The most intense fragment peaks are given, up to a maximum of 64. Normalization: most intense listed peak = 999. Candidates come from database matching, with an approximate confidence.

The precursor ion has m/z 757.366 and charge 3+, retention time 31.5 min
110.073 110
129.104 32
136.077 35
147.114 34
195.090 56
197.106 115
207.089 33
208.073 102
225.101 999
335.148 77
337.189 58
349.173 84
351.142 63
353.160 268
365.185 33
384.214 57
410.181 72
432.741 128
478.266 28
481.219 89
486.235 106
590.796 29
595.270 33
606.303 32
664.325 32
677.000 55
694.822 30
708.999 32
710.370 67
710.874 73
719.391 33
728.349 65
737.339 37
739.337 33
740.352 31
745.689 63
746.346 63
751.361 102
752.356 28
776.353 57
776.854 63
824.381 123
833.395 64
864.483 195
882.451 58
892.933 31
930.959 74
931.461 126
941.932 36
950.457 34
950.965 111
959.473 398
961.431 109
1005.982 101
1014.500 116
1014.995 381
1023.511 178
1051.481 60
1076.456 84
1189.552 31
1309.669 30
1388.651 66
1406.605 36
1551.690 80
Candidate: SHQGPVIYAQLDHSGGHHSDK
Conf.: confident, 99%
Mods: none
Chemical formula: C97H144N32O32
Calculated mass: 2269.0624 Da
Intensity explained: 75%
Organism: Homo sapiens
Precursor neutral mass: 2269.076 Da
Stretches of unproven order: S1-H2, P5-V6, A9-Q10, G15-H17, S19-D20
Assignments: y(1) at 147.114, y(3) at 349.173, y(4) at 486.235, y(7) at 737.339, y(8) at 824.381, y(9) at 961.431, y(9)^2 at 481.219, y(10) at 1076.456, y(11) at 1189.552, y(11)^2 at 595.270, y(13) at 1388.651, y(13)^2 at 694.822, y(14) at 1551.690, y(14)^2 at 776.353, y(17)^2 at 930.959, y(18)^2 at 959.473, y(19)^2 at 1023.511, b(2) at 225.101, b(3) at 353.160, b(4) at 410.181, b(6) at 606.303, b(7) at 719.391, b(8) at 882.451, b(12) at 1309.669, b(17)^2 at 892.933, y(1)-H2O at 129.104, y(18)-H2O^2 at 950.457, y(18)-NH3^2 at 950.965, y(19)-H2O^2 at 1014.500, y(19)-NH3^2 at 1014.995, b(2)-H2O at 207.089, b(3)-H2O at 335.148, a(2) at 197.106, p-H2O^3 at 751.361, internal GH at 195.090, immonium H at 110.073, immonium Y at 136.077, y(14)^2 iso1 at 776.854, y(17)^2 iso1 at 931.461

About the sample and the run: Sampled organism(s): Homo sapiens. The technique used to fragment the peptides was HCD.